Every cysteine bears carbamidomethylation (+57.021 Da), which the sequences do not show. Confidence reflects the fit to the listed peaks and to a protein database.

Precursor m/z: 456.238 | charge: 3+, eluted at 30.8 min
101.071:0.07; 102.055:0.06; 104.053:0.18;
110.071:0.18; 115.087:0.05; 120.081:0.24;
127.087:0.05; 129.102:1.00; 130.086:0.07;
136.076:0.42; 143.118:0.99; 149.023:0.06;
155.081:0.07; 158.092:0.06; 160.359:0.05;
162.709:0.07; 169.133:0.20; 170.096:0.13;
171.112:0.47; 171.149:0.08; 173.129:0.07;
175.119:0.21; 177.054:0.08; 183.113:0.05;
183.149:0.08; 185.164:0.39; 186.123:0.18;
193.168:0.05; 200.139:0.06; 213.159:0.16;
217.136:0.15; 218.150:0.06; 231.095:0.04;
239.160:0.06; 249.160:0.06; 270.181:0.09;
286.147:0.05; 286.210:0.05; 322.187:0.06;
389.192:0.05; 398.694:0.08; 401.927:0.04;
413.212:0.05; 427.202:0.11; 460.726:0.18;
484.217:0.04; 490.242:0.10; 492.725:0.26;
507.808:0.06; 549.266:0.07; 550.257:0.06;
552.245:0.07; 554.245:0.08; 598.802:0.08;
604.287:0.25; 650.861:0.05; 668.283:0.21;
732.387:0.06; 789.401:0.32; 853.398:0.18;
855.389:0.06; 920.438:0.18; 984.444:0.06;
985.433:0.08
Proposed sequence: AVVLMGKNTM[+15.9949]MR (prob. 55%) or AVVLMGKNTMM[+15.9949]R (prob. 45%)
Source protein: Large ribosomal subunit protein uL10 (RPLP0, P05388) | Organism: Homo sapiens | Precursor neutral mass: 1365.692 Da
Identified fragments, taking the likeliest candidate:
imm(M): 104.053
a2: 143.118
y1-NH3: 158.092
b2: 171.112
y1: 175.119
b3: 270.181
y6++: 398.694
y7++: 427.202
y8-CH4SO++: 460.726
y8-NH3++: 484.217
y4-CH4SO: 490.242
y8++: 492.725
y9++: 549.266
y4: 554.245
y10++: 598.802
y5-CH4SO: 604.287
y5: 668.283
y7-CH4SO: 789.401
y7: 853.398
y8-CH4SO: 920.438
y8: 984.444

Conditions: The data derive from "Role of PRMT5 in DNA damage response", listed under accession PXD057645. The biological source of the sample is Homo sapiens. Proteolytic enzyme: trypsin. Data were collected with HCD fragmentation on Orbitrap Exploris 240.